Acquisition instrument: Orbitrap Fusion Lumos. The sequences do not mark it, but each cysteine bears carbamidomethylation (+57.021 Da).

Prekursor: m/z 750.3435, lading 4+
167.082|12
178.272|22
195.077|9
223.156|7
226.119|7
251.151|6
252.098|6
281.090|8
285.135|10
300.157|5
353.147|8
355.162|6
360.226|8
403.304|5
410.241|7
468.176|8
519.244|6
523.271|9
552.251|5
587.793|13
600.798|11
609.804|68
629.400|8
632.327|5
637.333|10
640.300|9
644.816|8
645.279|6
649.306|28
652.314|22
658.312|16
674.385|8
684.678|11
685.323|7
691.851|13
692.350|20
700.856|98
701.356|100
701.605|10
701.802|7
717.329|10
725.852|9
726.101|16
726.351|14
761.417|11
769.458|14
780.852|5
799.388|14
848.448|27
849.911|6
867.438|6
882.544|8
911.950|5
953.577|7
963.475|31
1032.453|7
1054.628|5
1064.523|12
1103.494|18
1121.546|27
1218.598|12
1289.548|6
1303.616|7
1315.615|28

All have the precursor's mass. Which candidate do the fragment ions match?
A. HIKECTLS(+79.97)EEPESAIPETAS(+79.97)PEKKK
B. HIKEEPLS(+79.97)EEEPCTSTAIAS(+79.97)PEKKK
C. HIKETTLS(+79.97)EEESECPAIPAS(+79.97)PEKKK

B fits best. Matched b and y fragment ions: 4 for A, 6 for B and 4 for C.

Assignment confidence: confident
Labelled peaks: 652.314: b11-H3PO4²⁺ | 726.101: prec-H3PO4⁴⁺ isotope | 799.388: y14²⁺ | 726.351: prec-H3PO4⁴⁺ 2nd isotope | 769.458: y7-H3PO4 | 587.793: b10-H3PO4²⁺ | 637.333: b5 | 725.852: prec-H3PO4⁴⁺ | 523.271: b9-H3PO4²⁺ | 629.400: y5 | 882.544: y8-H3PO4 | 1303.616: b11-H3PO4 | 223.156: a2 | 953.577: y9-H3PO4 | 867.438: y7 | 251.151: b2 | 403.304: y3 | 780.852: b13-H3PO4²⁺ | 1054.628: y10-H3PO4